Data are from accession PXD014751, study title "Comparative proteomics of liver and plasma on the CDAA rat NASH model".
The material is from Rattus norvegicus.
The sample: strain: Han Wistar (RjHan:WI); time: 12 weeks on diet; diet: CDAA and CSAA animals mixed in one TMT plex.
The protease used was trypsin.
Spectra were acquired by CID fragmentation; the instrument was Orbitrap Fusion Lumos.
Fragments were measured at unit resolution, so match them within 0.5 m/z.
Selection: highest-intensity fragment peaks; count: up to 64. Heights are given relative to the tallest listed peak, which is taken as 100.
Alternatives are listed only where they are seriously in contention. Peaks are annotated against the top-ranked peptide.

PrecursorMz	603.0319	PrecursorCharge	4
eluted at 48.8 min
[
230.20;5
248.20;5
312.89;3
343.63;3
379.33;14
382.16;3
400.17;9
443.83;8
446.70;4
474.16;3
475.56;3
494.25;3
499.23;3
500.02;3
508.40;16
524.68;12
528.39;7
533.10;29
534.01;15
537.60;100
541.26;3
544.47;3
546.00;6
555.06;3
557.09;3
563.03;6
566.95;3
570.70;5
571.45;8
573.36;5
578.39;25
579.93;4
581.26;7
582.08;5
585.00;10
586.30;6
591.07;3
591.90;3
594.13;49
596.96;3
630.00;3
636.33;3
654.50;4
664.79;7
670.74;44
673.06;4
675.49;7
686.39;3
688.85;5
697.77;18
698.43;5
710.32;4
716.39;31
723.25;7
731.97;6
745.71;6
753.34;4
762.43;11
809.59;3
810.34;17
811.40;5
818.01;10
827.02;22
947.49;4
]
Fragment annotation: {"636.33": "y5+", "723.25": "y6+ +S", "810.34": "y7+ +S", "947.49": "y8+ +H", "697.77": "y12++", "762.43": "y13++ +E", "827.02": "y14++ +E", "670.74": "y15+++ +K(+229.16)", "716.39": "y16+++ +H", "400.17": "b3+ +VYH", "379.33": "b4++ +K(+229.16)", "443.83": "b5++ +E", "508.40": "b6++ +E", "675.49": "b9++ +SSC(+57.02)", "731.97": "b10++ +I", "818.01": "y14-H2O++", "382.16": "b3-H2O+", "811.40": "y7+ iso1"}
Likeliest peptide: VYHK(+229.16)EESSC(+57.02)IHSSC(+57.02)TAER (0.99)
Bonds covered: 10 of 17
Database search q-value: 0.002
Measured neutral mass: 2408.098 Da